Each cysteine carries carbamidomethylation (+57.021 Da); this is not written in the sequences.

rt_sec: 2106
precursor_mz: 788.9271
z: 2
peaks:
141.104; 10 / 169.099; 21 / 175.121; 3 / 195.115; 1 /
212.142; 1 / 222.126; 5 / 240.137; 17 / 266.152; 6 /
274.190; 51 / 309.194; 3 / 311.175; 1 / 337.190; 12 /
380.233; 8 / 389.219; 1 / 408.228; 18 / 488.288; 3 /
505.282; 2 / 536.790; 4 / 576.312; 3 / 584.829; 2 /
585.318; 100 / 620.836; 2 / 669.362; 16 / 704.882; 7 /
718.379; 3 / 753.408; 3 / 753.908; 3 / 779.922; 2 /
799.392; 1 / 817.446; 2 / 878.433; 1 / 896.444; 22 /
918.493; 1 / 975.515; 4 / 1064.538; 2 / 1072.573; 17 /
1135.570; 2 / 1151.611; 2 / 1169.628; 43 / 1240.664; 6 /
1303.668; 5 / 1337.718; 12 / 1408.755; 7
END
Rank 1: APAPAPPGTVTQ[+0.9840]VDVR (99%)
PTMs: deamidation on Q12; Elemental formula: C69H113N19O23; Theoretical neutral mass: 1575.8257 Da; Share of listed intensity explained: 93%; Backbone bonds with an ion: 14 of 15; Taxon: Homo sapiens; Residues whose order the peaks leave open: T11-Q12
Peak labels: 175.121 -> y1+ +R, 274.190 -> y2+ +V, 389.219 -> y3+ +D, 488.288 -> y4+ +V, 718.379 -> y6+ +TQ[+0.9840], 817.446 -> y7+ +V, 918.493 -> y8+ +T, 975.515 -> y9+ +G, 1072.573 -> y10+ +P, 536.790 -> y10++, 1169.628 -> y11+ +P, 585.318 -> y11++, 1240.664 -> y12+ +A, 620.836 -> y12++, 1337.718 -> y13+ +P, 669.362 -> y13++, 1408.755 -> y14+ +A, 704.882 -> y14++, 753.408 -> y15++ +P, 169.099 -> b2+ +AP, 240.137 -> b3+ +A, 337.190 -> b4+ +P, 408.228 -> b5+ +A, 505.282 -> b6+ +P, 1303.668 -> b14+, 1151.611 -> y11-H2O+, 576.312 -> y11-H2O++, 222.126 -> b3-H2O+, 141.104 -> a2+, 212.142 -> a3+, 309.194 -> a4+, 380.233 -> a5+, 779.922 -> parent-H2O++, 195.115 -> PP internal, 266.152 -> PAP internal, 753.908 -> y15++ M+1

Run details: The sample was sourced from Homo sapiens. The enzyme used for digestion was trypsin. Fragmentation used: HCD.